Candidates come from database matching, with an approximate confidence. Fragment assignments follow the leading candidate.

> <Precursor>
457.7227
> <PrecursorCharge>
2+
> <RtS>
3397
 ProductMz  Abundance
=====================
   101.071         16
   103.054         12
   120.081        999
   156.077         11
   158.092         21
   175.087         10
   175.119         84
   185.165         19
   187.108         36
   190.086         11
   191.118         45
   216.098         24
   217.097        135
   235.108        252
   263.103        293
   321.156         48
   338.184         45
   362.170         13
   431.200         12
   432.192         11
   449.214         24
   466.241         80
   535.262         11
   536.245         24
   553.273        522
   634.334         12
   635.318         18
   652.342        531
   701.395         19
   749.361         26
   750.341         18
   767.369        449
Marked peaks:
m/z 175.119: y1
m/z 338.184: y2
m/z 466.241: y3
m/z 553.273: y4
m/z 652.342: y5
m/z 767.369: y6
m/z 263.103: b2
m/z 362.170: b3
m/z 158.092: y1-NH3
m/z 321.156: y2-NH3
m/z 535.262: y4-H2O
m/z 536.245: y4-NH3
m/z 634.334: y5-H2O
m/z 635.318: y5-NH3
m/z 749.361: y6-H2O
m/z 750.341: y6-NH3
m/z 235.108: a2
m/z 449.214: precursor-NH3++
m/z 187.108: int. VS
m/z 216.098: int. SQ
m/z 101.071: imm(Q)
m/z 120.081: imm(F)
Candidate: FDVSQYR, probability 0.99
Monoisotopic mass: 913.4294 Da
Matched intensity: 93%
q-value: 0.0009
Protein's organism: Ramazzottius varieornatus
Measured neutral mass: 913.431 Da

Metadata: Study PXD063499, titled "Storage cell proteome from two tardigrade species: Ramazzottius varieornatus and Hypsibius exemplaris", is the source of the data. The study's record names Ramazzottius varieornatus and Hypsibius exemplaris. The sample: material: storage cells; treatment: starved 48 h. Proteolysis was carried out with trypsin. The peptide ions were fragmented by HCD; the mass spectrometer was Orbitrap Exploris 480.